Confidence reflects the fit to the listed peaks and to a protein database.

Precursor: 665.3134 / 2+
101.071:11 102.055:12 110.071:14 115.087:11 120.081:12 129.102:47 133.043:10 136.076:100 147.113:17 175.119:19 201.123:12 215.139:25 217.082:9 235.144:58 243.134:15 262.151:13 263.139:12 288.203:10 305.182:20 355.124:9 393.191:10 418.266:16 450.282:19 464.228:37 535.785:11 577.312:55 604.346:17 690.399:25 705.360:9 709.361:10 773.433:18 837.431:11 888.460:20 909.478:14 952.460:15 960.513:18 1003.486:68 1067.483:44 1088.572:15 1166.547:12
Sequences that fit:
1. VYDDM[+15.9949]ILAMSR [99%]
PTMs: oxidation on M5; Elemental formula: C56H92N14O19S2; Bonds covered: 9 of 10; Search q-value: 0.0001; From protein: Myomesin-2 (MYOM2, P54296); Protein's organism: Homo sapiens; Neutral mass: 1328.612 Da; Stretches of unproven order: V1-Y2
Assignments:
mz,ion
136.076,immonium Y
1003.486,y9-CH4SO
235.144,a2
577.312,y5
1067.483,y9
464.228,y4
690.399,y6
888.460,y8-CH4SO
175.119,y1
773.433,y7-CH4SO
952.460,y8
262.151,y2
263.139,b2
1166.547,y10-CH4SO
837.431,y7
393.191,y3

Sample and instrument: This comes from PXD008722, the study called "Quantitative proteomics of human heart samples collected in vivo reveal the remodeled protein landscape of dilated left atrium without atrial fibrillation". The biological source of the sample is Homo sapiens. Conditions of this sample: material: right atrium biopsy; clinical group: mitral valve regurgitation; fraction: 10. Enzyme used for proteolysis: trypsin. Spectra from Q Exactive, fragmentation method HCD.